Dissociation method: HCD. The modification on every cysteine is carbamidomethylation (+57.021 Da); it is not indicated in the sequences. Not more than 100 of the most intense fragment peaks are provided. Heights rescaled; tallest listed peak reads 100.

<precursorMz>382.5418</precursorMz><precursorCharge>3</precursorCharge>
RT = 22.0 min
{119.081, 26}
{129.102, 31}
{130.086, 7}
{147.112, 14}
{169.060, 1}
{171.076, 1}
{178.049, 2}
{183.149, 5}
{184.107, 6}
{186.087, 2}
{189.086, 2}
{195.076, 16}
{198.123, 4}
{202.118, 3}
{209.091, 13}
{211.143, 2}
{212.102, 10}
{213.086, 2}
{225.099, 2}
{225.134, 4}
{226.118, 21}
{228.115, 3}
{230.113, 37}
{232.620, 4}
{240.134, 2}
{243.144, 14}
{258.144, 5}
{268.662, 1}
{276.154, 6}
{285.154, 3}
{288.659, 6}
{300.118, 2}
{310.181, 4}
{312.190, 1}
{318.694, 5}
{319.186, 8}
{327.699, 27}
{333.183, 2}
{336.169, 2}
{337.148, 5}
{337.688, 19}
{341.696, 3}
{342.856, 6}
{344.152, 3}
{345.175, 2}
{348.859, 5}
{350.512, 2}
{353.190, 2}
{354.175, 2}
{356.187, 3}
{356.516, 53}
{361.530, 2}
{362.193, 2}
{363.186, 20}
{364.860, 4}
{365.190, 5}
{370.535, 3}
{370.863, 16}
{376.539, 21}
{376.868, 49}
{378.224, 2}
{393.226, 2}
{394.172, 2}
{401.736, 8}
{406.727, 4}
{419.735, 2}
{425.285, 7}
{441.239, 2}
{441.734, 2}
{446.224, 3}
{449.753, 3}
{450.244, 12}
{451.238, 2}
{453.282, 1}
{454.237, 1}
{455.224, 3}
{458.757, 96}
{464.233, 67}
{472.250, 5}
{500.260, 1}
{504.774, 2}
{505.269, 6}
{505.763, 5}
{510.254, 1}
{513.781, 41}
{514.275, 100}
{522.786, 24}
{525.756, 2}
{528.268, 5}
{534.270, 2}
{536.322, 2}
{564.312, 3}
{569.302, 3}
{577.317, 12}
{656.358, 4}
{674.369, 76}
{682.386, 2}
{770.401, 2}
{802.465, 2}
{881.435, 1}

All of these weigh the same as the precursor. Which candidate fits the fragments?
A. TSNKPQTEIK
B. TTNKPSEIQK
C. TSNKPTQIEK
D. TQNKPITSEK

D.

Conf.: 99%
Assignments: 129.102 (y1-H2O), 130.086 (y1-NH3), 147.112 (y1), 171.076 (TS-H2O internal), 183.149 (PI-CO internal), 189.086 (TS internal), 202.118 (a2), 211.143 (PI internal), 212.102 (b2-H2O), 213.086 (b2-NH3), 228.115 (b4-NH3^2), 230.113 (b2), 232.620 (y4^2), 243.144 (NK internal), 258.144 (y2-H2O), 276.154 (y2), 285.154 (b5^2), 312.190 (PIT internal), 333.183 (b6-NH3^2), 337.688 (y6^2), 341.696 (b6^2), 344.152 (b3), 345.175 (y3-H2O), 348.859 (y9^3), 363.186 (y3), 376.539 (parent-H2O^3), 376.868 (parent-NH3^3), 393.226 (y7-NH3^2), 401.736 (y7^2), 446.224 (y4-H2O), 449.753 (y8-H2O^2), 450.244 (y8-NH3^2), 453.282 (NKPI internal), 454.237 (b4-H2O), 455.224 (b4-NH3), 458.757 (y8^2), 464.233 (y4), 472.250 (b4), 500.260 (b9^2), 513.781 (y9-H2O^2), 514.275 (y9-NH3^2), 522.786 (y9^2), 528.268 (PITSE internal), 569.302 (b5), 577.317 (y5), 656.358 (y6-H2O), 674.369 (y6), 682.386 (b6), 802.465 (y7)